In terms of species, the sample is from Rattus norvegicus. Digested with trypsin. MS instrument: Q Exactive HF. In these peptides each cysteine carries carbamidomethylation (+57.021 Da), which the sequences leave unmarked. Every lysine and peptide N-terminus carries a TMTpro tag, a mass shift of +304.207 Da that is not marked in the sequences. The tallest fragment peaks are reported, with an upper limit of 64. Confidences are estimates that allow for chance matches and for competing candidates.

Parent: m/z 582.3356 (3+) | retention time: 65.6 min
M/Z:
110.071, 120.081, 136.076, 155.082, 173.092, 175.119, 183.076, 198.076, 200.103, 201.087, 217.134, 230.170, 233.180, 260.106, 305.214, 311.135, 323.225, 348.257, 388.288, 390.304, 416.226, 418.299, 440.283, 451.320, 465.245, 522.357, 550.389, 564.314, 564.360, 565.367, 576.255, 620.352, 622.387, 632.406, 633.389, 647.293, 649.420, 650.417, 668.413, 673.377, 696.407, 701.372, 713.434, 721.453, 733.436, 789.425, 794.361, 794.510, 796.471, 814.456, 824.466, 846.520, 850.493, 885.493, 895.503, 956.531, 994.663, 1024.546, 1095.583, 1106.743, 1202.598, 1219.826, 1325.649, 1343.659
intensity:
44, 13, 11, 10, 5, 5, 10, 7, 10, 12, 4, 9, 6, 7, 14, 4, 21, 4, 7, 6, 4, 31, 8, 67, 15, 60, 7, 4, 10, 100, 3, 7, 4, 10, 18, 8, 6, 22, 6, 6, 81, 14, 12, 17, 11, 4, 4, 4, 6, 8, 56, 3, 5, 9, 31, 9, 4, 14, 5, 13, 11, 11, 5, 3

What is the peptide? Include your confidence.
IFMQAEAQAK [0.99]

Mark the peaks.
{"b2": 565.367, "b3": 696.407, "y1": 451.320, "y2": 522.357, "b4": 824.466, "b1": 418.299, "b5": 895.503, "y3": 650.417, "y3-17": 633.389, "y4": 721.453, "whole tag": 305.214, "b6": 1024.546, "immonium F": 120.081, "int(AE)": 201.087, "int(QA)": 200.103, "y3-18": 632.406, "int(AE-18)": 183.076, "int(MQ)": 260.106, "a3": 668.413, "a4": 796.471, "a1": 390.304, "b7": 1095.583, "y5": 850.493, "int(AE-28)": 173.092}

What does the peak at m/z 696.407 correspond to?
The identity of the m/z 696.407 peak is b3: the first 3 residues (IFM), charge 1+.

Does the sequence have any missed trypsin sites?
No, none.

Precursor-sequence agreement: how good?
The m/z calculates to 582.3352, so the error is +0.6 ppm.